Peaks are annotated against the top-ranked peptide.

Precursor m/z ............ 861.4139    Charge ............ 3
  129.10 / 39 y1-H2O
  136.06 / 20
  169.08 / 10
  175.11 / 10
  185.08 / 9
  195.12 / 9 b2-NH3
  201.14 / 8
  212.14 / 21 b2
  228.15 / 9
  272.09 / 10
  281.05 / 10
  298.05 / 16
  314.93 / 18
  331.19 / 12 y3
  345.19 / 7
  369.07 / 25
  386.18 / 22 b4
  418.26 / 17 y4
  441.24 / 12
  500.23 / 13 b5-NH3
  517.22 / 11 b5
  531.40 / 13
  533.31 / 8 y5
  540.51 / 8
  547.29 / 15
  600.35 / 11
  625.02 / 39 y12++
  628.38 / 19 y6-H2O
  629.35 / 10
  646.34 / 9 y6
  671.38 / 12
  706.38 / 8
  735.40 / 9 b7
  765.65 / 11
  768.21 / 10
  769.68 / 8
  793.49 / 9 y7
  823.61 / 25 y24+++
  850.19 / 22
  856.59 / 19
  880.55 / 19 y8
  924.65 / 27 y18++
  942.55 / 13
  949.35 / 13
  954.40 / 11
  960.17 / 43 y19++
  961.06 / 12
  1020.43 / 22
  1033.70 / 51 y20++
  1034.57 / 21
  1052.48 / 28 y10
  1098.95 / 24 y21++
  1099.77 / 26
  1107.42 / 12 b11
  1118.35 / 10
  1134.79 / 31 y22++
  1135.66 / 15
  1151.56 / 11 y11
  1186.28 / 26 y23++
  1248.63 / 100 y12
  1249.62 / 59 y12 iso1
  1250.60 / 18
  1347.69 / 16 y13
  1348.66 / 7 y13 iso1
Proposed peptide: NPCAMFASGEVKVPVGDSFLDSPSK - firm, 99%
Elemental formula: C113H176N28O37S2; Theoretical neutral mass: 2581.2193 Da; Precursor mass error: +0.2 ppm; Bonds covered: 18 of 24; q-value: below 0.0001; Source protein: Supervillin (Svil, Q8K4L3); Protein positions: 1056-1080; Species: Mus musculus; Measured neutral mass: 2581.220 Da

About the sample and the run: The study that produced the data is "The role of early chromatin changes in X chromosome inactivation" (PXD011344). Derived from Mus musculus. Conditions of this sample: strain: TX1072 female embryonic stem cell line or derived clone; material: embryonic stem cell nuclear extract; extract: anti-FLAG immunoprecipitation, on-bead digest. The peptides result from digestion with trypsin. Note that the data were acquired on Orbitrap Fusion with HCD fragmentation. The fragment scans are low resolution (about ±0.5 m/z).